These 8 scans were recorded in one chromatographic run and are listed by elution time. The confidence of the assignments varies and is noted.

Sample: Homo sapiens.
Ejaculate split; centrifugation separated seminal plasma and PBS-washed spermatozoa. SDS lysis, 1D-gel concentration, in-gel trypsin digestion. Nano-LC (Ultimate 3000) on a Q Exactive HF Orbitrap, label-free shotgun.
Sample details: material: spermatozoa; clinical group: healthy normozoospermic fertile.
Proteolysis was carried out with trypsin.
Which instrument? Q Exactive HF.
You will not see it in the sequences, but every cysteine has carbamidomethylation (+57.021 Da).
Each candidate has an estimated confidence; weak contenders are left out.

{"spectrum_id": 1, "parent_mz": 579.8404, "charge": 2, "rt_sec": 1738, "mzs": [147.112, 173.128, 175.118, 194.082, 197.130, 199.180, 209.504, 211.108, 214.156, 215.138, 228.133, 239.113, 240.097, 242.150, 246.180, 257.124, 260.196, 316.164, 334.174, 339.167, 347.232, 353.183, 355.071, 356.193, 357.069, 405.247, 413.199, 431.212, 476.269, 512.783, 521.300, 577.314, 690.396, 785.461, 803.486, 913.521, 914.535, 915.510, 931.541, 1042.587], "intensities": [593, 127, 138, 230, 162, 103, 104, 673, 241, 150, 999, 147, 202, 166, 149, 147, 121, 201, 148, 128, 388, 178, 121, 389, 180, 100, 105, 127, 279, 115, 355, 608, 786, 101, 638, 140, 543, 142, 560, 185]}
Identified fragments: 147.11 y1; 260.20 y2; 347.23 y3; 476.27 y4; 577.31 y5; 690.40 y6; 803.49 y7; 931.54 y8; 228.13 b2; 356.19 b3; 913.52 y8-H2O; 1042.59 y9-NH3; 521.30 y9-H2O++; 211.11 b2-NH3; 339.17 b3-NH3; 197.13 int LT-H2O; 214.16 int QI-CO; 215.14 int LT; 242.15 int QI; 257.12 int QQ; 431.21 int LTES
Plausible peptides: {"VQQILTESLK": 0.99}

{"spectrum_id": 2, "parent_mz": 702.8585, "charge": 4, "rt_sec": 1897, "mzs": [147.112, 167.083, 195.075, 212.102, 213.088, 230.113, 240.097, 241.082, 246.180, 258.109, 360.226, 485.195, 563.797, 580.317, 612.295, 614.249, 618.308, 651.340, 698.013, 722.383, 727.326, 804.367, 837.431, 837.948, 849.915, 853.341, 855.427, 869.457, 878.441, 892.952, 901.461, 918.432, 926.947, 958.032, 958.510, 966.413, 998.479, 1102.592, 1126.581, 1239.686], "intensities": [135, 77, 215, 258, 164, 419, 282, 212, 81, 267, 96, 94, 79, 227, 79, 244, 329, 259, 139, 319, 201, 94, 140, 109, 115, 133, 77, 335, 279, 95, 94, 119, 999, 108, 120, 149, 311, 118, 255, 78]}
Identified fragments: 147.11 y1; 1102.59 y9; 722.38 y12++; 837.43 y14++; 901.46 y15++; 958.03 y16++; 892.95 y15-NH3++; 614.25 b7-H2O
Plausible peptides: {"QGGSQSSYVLQTEELVANKQQRETK": 0.60}

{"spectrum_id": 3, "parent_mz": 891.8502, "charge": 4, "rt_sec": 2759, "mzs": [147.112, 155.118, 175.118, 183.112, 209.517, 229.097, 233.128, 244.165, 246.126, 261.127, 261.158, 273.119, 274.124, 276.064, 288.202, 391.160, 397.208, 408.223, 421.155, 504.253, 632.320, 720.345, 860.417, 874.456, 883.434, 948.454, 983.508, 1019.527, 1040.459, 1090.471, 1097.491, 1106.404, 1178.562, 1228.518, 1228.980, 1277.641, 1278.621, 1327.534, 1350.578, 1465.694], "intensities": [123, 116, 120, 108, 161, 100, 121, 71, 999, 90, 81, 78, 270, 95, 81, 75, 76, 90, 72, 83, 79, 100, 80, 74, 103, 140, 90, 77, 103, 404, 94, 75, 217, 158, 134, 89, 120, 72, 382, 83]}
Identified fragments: 147.11 y1; 397.21 y3; 1090.47 y8; 1350.58 y10; 274.12 b2; 246.13 a2; 276.06 int CD; 421.16 int PYC
Plausible peptides: {"CLCDLYM(ox)HPYCCCDLHPYPYCLCYSK": 0.60}

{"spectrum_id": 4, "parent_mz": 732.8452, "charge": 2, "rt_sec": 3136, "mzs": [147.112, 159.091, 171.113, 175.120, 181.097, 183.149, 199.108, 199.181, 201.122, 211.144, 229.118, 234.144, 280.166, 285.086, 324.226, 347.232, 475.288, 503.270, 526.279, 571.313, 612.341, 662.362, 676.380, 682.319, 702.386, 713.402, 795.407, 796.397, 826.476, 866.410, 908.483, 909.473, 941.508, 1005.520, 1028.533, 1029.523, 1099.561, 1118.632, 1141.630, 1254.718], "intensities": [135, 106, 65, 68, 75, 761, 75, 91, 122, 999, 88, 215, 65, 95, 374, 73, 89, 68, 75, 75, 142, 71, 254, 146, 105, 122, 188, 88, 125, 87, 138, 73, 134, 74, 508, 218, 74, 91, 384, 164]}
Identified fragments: 147.11 y1; 866.41 y7; 159.09 imm W
Plausible peptides: {"WDPTVCALLM(ox)DK": 0.60}
Apparently also in the isolation window: IPLLSDLTHQISK [z=2] - 211.14 b2; 234.14 y2; 324.23 b3; 347.23 y3; 475.29 y4; 826.48 y7; 941.51 y8; 1028.53 y9

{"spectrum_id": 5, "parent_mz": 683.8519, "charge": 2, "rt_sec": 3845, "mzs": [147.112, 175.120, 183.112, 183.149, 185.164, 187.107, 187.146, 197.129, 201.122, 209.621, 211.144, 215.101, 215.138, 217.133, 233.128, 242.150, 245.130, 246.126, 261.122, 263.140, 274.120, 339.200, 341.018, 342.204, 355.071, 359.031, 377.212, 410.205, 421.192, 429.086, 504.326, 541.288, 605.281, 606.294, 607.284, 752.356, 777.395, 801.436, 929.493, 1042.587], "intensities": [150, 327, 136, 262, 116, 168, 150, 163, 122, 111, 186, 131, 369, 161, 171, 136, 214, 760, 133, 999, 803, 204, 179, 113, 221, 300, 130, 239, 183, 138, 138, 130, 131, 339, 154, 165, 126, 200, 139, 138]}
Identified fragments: 175.12 y1; 605.28 y4; 752.36 y5; 261.12 b2; 541.29 y4-CH4SO; 801.44 y6-CH4SO; 929.49 y7-CH4SO; 1042.59 y8-CH4SO; 233.13 a2
Plausible peptides: {"YPLQLFPM(ox)WR": 0.90}

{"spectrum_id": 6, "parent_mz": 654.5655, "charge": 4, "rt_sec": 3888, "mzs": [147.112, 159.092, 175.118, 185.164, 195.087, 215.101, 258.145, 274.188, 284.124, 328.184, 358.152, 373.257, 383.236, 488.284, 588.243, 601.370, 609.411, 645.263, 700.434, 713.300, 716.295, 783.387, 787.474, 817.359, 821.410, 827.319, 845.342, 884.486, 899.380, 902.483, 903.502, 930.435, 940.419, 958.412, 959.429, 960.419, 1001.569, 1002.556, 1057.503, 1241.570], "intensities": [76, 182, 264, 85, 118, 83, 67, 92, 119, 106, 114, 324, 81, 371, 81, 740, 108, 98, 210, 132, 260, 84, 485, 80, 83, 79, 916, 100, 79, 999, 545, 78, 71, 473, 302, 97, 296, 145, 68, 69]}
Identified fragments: 147.11 y1; 713.30 b6; 899.38 b7; 258.15 y2-H2O; 159.09 imm W
Plausible peptides: {"KPEQDDWESGLHAM(ox)ECALLLEK": 0.60}
Apparently also in the isolation window: GHYTEGAELVDSVLDVVR [z=3] - 175.12 y1; 195.09 b2; 274.19 y2; 358.15 b3; 373.26 y3; 488.28 y4; 588.24 b5; 601.37 y5; 645.26 b6; 700.43 y6; 716.30 b7; 845.34 b8; 1001.57 y9

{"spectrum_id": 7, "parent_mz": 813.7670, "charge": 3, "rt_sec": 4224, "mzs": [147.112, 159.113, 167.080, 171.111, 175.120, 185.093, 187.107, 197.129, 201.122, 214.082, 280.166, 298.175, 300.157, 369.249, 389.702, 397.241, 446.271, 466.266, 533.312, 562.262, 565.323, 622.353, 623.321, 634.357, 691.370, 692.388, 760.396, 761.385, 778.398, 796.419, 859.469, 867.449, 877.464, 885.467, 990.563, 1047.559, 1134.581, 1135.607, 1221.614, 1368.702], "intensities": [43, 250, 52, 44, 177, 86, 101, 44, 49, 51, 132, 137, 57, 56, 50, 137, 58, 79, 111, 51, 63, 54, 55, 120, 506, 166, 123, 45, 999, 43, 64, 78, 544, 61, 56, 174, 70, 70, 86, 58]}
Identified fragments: 175.12 y1; 446.27 y4; 533.31 y5; 634.36 y6; 691.37 y7; 778.40 y8; 389.70 y8++; 877.46 y9; 990.56 y10; 1047.56 y11; 1368.70 y14; 187.11 b2; 760.40 y8-H2O; 761.39 y8-NH3; 859.47 y9-H2O; 466.27 b5-H2O; 622.35 b7-H2O; 159.11 a2; 171.11 int GL; 197.13 int VP; 201.12 int SL; 280.17 int PSL-H2O; 298.18 int PSL; 397.24 int VPSL
Plausible peptides: {"SVPSLVGSVSSAFSSGLVSGTSSALR": 0.90}

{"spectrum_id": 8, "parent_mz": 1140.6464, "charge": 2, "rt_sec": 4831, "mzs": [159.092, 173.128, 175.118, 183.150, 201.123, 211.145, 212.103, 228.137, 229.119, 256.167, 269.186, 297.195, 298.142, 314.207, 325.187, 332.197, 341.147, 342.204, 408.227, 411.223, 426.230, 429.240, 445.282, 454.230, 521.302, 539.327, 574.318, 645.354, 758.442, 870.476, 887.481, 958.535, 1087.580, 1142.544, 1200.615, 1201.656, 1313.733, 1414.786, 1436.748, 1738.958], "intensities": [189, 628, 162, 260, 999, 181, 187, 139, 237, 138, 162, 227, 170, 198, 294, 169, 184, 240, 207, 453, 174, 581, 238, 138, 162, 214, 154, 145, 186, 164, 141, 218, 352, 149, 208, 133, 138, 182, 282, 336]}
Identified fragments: 332.20 y3; 445.28 y4; 574.32 y5; 645.35 y6; 758.44 y7; 887.48 y8; 958.54 y9; 1087.58 y10; 1313.73 y12; 1414.79 y13; 1738.96 y17; 201.12 b2; 314.21 b3; 429.24 b4; 411.22 b4-H2O; 173.13 a2; 183.15 int LP-CO; 211.15 int LP; 212.10 int PGG; 228.14 int GGL; 229.12 int LD; 325.19 int LPGG; 342.20 int LLD
Plausible peptides: {"SLLDLPGGLTLIEAELAELGQK": 0.90}